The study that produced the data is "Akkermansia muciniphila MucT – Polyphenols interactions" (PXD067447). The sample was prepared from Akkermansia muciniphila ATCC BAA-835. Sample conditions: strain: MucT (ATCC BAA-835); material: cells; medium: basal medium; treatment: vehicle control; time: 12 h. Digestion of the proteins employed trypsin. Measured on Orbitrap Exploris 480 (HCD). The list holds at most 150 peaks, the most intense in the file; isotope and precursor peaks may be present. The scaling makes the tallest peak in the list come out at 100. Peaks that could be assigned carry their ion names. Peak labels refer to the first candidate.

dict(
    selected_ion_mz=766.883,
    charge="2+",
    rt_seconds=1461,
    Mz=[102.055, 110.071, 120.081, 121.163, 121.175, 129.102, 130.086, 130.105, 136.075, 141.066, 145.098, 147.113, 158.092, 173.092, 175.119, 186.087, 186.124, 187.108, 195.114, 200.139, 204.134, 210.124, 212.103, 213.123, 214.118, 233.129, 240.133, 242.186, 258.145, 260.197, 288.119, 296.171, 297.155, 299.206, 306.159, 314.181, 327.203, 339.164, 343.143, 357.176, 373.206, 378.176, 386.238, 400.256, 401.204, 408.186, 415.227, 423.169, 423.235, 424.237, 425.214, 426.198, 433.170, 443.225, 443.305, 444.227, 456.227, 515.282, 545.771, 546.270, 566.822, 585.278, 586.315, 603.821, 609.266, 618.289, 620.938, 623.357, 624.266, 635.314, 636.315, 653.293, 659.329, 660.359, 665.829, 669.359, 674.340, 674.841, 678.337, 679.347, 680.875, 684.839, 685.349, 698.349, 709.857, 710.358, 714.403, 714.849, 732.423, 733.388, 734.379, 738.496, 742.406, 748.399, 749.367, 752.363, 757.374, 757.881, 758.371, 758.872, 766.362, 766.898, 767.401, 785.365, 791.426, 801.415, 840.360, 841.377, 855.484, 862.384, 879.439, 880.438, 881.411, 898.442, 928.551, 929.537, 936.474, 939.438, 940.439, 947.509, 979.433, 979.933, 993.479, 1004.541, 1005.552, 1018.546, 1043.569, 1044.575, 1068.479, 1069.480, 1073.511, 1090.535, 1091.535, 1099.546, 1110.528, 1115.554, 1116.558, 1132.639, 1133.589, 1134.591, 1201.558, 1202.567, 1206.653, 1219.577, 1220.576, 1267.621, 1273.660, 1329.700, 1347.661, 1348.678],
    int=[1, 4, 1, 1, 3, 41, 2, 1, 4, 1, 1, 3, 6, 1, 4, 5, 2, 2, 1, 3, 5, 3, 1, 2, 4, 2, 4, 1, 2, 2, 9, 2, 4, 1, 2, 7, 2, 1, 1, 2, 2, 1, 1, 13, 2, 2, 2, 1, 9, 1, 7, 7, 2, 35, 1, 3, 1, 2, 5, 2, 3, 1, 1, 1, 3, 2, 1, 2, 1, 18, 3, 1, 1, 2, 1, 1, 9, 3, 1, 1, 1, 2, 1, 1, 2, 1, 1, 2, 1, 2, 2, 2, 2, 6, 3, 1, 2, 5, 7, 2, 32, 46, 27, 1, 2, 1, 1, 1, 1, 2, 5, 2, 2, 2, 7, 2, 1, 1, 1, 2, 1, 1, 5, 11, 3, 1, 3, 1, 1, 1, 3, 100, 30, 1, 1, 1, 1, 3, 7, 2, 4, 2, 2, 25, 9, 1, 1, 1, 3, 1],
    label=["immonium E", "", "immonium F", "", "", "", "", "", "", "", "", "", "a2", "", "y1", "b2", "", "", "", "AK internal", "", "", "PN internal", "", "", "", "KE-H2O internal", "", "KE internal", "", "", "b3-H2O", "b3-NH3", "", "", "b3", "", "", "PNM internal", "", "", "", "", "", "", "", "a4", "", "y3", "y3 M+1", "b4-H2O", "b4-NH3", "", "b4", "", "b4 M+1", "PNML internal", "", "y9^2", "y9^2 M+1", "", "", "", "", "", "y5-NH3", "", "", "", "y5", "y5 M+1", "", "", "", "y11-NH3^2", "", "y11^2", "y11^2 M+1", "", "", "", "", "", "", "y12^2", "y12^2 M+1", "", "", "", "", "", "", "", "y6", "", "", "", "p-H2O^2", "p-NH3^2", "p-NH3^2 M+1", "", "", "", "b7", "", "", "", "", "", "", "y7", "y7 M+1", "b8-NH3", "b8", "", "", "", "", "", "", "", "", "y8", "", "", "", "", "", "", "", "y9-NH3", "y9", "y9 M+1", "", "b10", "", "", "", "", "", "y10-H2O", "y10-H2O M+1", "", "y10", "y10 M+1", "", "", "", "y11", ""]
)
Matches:
* NAKEPNMLPDTFR (high)
Mods: none
Formula: C66H105N19O21S
Theoretical neutral mass: 1531.7453 Da
Share of listed intensity explained: 51%
Backbone bonds with an ion: 10 of 12
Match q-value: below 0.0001
Organism: Akkermansia muciniphila
Neutral mass: 1531.751 Da
Likely co-fragmented peptide: TADLKGGVLYDPVGK, charge 2, m/z 766.92; its peaks: 147.113 y1, 173.092 b2, 204.134 y2, 288.119 b3, 400.256 y4, 401.204 b4, 515.282 y5, 586.315 b6, 742.406 b8, 791.426 y7, 1004.541 y10, 1132.639 y11, 1133.589 b11, 1329.700 b13